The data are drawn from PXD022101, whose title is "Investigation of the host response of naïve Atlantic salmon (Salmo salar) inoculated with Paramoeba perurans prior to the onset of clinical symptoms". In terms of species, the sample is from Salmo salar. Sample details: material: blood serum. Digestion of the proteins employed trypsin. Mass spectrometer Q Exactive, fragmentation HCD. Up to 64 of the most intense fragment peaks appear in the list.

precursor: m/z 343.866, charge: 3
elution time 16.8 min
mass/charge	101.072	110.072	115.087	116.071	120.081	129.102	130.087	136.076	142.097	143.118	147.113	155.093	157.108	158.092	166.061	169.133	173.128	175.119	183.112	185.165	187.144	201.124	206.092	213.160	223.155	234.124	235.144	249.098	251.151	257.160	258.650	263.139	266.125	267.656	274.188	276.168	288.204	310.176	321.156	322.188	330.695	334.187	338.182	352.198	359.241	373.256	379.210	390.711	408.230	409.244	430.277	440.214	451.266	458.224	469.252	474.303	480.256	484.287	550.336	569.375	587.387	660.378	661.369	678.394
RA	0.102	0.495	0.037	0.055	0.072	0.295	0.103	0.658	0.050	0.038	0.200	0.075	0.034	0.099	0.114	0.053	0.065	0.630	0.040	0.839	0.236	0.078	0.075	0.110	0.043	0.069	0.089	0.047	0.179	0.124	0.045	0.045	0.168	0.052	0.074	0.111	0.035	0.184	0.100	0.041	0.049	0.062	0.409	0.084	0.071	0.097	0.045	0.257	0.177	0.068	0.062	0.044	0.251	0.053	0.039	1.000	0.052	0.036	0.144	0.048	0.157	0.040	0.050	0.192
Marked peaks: 175.119 is y1 | 338.182 is y2 | 451.266 is y3 | 550.336 is y4 | 678.394 is y5 | 408.230 is y6++ | 352.198 is b3 | 480.256 is b4 | 157.108 is y1-H2O | 158.092 is y1-NH3 | 321.156 is y2-NH3 | 661.369 is y5-NH3 | 334.187 is b3-H2O | 187.144 is a2 | 379.210 is internal-IHQ | 101.072 is imm Q | 110.072 is imm H | 136.076 is imm Y
Interpretation: TIHQVLYR
P(correct): 0.99
Next best: none
Formula: C47H76N14O12
Matched intensity: 40%